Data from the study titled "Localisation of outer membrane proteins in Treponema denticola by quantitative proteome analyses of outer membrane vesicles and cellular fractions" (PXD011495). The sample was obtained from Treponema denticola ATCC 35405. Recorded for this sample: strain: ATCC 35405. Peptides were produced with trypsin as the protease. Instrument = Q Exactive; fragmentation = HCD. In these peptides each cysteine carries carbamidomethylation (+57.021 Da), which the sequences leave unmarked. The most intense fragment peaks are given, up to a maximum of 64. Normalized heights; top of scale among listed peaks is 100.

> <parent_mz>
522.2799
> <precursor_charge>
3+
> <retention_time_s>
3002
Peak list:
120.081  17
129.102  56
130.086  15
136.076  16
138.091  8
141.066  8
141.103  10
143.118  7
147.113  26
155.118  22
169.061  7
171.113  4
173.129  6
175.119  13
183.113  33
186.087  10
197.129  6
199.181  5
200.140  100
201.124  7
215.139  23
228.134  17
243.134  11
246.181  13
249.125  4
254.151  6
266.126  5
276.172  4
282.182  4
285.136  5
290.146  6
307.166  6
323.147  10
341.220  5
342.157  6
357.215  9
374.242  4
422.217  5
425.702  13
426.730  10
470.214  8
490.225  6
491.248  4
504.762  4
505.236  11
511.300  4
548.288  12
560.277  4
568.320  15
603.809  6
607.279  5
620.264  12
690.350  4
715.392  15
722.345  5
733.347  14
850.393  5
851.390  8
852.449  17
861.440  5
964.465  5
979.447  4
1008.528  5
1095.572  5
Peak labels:
147.113: y1 +K
246.181: y2 +V
374.242: y3 +Q
511.300: y4 +H
568.320: y5 +G
715.392: y6 +F
852.449: y7 +H
426.730: y7(2+)
1008.528: y9 +GV
1095.572: y10 +S
548.288: y10(2+)
228.134: b2 +NL
341.220: b3 +L
129.102: y1-H2O
130.086: y1-NH3
357.215: y3-NH3
603.809: y11-H2O(2+)
200.140: a2
215.139: internal-LE-CO
243.134: internal-LE
266.126: internal-HQ
285.136: internal-HF
323.147: internal-GHQ
342.157: internal-HFG
422.217: internal-GHQV
470.214: internal-FGHQ
120.081: imm(F)
Candidates: {"NLLESGVHFGHQVK": "99%"}
Elemental formula: C70H109N21O20 | Monoisotopic mass: 1563.8158 Da | Explained intensity: 59% | From protein: Small ribosomal subunit protein uS2 (rpsB, Q73K75) | Residues: 8-21 | Taxon: Treponema denticola | Measured neutral mass: 1563.818 Da | Order not fixed by the main ion series: N1-L2, G6-V7